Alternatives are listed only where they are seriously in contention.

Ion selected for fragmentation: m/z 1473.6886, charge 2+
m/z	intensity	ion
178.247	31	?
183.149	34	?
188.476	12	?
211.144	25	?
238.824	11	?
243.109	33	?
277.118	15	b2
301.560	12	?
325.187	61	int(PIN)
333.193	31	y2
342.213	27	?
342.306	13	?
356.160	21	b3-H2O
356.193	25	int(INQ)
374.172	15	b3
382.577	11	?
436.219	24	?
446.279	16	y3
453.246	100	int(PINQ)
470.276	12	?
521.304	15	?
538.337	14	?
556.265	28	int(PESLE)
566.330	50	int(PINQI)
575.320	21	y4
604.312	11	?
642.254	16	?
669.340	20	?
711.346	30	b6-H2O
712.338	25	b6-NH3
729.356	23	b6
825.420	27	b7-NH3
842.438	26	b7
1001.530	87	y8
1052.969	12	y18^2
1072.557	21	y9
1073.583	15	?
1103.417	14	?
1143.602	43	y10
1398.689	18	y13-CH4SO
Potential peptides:
#1 EFPINQIPDDWEGM[+15.9949]DAAPESLEIWK, 60%
#2 EFPINQIPNDWEGM[+15.9949]DAAPESLEIWK via the M+1 peak, 25%
The evidence is split between these peptides.

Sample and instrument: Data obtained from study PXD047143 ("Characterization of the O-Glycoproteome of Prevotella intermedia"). Sample source (organism): Prevotella intermedia ATCC 25611 = DSM 20706. Recorded for this sample: strain: ATCC 25611. Proteins were cut into peptides with trypsin. Run on Orbitrap Fusion Lumos.